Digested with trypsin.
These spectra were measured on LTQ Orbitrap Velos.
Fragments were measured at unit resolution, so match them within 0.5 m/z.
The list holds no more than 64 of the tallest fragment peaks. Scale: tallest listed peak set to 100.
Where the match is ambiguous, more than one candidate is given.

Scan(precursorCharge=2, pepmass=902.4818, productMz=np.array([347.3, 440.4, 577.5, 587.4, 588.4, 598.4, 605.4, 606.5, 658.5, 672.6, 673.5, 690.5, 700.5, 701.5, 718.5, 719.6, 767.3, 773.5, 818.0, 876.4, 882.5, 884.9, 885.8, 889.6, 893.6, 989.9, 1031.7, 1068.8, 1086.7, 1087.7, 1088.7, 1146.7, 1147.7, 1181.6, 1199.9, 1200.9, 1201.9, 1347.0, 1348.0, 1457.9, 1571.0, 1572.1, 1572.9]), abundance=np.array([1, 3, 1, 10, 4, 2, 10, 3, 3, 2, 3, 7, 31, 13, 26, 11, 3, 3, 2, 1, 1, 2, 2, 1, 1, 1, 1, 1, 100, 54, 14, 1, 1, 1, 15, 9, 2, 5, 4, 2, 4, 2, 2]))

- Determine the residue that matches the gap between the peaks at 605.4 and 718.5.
  That is a gap of 113.1, so it matches leucine or isoleucine (L/I) (residue mass 113.1).

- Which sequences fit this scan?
  GLTWFIPTDDPTLISK
Estimated confidence: very strong, 99%

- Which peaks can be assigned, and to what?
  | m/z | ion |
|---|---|
| 347.3 | y3 |
| 658.5 | y6 |
| 773.5 | y7 |
| 1086.7 | y10 |
| 1199.9 | y11 |
| 1347.0 | y12 |
| 767.3 | y13++ |
| 605.4 | b5 |
| 718.5 | b6 |
| 1031.7 | b9 |
| 1146.7 | b10 |
| 1457.9 | b13 |
| 1571.0 | b14 |
| 440.4 | b4-H2O |
| 587.4 | b5-H2O |
| 700.5 | b6-H2O |
| 690.5 | a6 |
| 588.4 | b5-H2O isotope |
| 606.5 | b5 isotope |
| 701.5 | b6-H2O isotope |
| 719.6 | b6 isotope |
| 1087.7 | y10 isotope |
| 1200.9 | y11 isotope |
| 1348.0 | y12 isotope |
| 1572.1 | b14 isotope |

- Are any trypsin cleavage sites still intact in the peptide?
  None were missed.

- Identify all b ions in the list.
  b5, b6, b9, b10, b13 and b14.

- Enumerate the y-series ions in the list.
  y3, y6, y7, y10, y11, y12 and y13.

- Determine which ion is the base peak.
  The ion y10 gives the peak at m/z 1086.7; it corresponds to the last 10 residues (PTDDPTLISK), charge 1+.